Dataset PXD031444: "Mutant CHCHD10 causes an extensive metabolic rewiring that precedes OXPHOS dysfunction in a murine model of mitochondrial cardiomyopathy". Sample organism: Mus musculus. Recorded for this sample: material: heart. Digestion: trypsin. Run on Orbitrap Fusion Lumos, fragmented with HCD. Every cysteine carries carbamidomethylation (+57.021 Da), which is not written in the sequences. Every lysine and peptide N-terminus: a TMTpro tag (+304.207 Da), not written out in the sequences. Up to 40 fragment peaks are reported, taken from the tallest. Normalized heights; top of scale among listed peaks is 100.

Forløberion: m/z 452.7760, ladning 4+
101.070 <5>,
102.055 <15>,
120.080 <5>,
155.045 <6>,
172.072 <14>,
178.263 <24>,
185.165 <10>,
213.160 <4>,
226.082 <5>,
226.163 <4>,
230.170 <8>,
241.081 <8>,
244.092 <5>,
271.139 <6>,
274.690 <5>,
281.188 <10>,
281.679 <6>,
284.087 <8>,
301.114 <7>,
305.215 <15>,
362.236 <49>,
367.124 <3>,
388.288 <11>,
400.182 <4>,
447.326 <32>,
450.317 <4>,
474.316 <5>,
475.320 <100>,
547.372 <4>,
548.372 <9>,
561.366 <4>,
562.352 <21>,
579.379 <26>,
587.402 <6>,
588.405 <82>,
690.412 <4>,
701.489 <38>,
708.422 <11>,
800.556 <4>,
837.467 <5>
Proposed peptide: GIILVGNEEQK
Confidence: very strong, 99%
Formula: C68[13C]14H140N16[15N]4O24
Calculated mass: 1807.0700 Da
Share of listed intensity explained: 80%
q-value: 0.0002
From protein: Complex I assembly factor ACAD9, mitochondrial (Acad9, Q8JZN5)
Location: 156-166
Protein's organism: Mus musculus
Precursor neutral mass: 1807.075 Da
Order not fixed by the main ion series: G6-N7
Matched peaks: 226.163 y1^2 +K; 579.379 y2 +Q; 708.422 y3 +E; 837.467 y4 +E; 362.236 b1 +G; 475.320 b2 +I; 588.405 b3 +I; 701.489 b4 +L; 800.556 b5 +V; 561.366 y2-H2O; 562.352 y2-NH3; 281.679 y2-NH3^2; 690.412 y3-H2O; 447.326 a2; 172.072 internal GN; 185.165 internal LV-CO; 213.160 internal LV; 226.082 internal NE-H2O; 244.092 internal NE; 271.139 internal VGN; 301.114 internal GNE; 400.182 internal VGNE; 101.070 Q immonium; 102.055 E immonium; 305.215 whole tag